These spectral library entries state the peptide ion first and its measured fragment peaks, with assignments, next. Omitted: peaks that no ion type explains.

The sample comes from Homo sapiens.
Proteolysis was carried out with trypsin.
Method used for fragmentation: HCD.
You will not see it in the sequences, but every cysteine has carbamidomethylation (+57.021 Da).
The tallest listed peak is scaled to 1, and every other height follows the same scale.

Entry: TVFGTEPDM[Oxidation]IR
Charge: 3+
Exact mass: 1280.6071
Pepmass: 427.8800
No.,MZ,RelativeIntensity,label
1,120.082,0.575,F immonium
2,141.067,0.048,internal GT-H2O
3,159.078,0.053,internal GT
4,173.130,1.000,a2
5,175.120,0.202,y1
6,177.104,0.056,internal FG-CO
7,185.093,0.072,internal PD-CO
8,201.125,0.293,b2
9,205.099,0.148,internal FG
10,213.088,0.175,internal PD
11,219.151,0.053,internal VF-CO
12,247.146,0.048,internal VF
13,288.137,0.328,internal FGT-H2O
14,288.204,0.120,y2
15,292.165,0.224,y5-CH4SO 2+
16,306.147,0.133,internal FGT
17,324.165,0.494,y5 2+
18,348.192,0.055,b3
19,371.243,0.398,y3-CH4SO
20,435.242,0.186,y3
21,486.272,0.396,y4-CH4SO
22,488.253,0.074,b5-H2O
23,550.270,0.417,y4
24,583.324,0.870,y5-CH4SO
25,647.323,0.738,y5
26,758.360,0.071,y6-H2O
END
Confidence in the match: very high